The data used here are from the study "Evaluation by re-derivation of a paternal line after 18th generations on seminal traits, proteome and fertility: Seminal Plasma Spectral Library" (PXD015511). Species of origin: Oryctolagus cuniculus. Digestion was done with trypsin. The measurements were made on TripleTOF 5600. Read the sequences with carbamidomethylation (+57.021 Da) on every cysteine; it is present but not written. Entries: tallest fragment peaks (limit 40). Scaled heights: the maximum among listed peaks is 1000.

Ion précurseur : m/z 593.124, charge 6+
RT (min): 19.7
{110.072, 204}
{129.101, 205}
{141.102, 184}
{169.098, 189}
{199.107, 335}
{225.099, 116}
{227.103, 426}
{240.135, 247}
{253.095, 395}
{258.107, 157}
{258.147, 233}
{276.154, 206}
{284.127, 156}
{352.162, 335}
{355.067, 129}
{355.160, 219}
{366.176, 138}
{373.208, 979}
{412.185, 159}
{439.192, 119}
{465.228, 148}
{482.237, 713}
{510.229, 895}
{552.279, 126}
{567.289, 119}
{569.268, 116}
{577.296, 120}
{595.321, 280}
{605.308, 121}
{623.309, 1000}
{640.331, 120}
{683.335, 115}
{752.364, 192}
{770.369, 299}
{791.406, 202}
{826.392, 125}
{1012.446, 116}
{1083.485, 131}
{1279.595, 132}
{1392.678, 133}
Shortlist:
1. ASVDHIPAKEQESPEGQVPAADQETSKDHVPEK, good
PTMs: none
Molecular formula: C150H237N43O57
Explained intensity: 82%
Bond coverage: 8 of 32
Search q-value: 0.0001
From protein: Semen coagulum protein (SVP200, A0A7M1IL81)
Residues: 786-818
Neutral mass: 3552.700 Da
Annotated peaks:
- 110.072: immonium H
- 129.101: y_1-H2O
- 141.102: int(PA-CO)
- 169.098: int(PA)
- 199.107: int(PE-CO)
- 225.099: int(DH-CO)
- 227.103: int(PE)
- 240.135: b_3-H2O
- 253.095: int(DH)
- 258.107: int(EQ)
- 258.147: b_3
- 276.154: y_2
- 352.162: int(VDH)
- 355.160: b_4-H2O
- 366.176: int(DHI)
- 373.208: y_3
- 412.185: int(PEGQ)
- 439.192: int(SVDH)
- 482.237: a_5
- 510.229: b_5
- 595.321: a_6
- 605.308: b_6-H2O
- 623.309: b_6
- 683.335: int(PAKEQE)
- 791.406: b_8
- 826.392: y_15^2
- 1392.678: b_13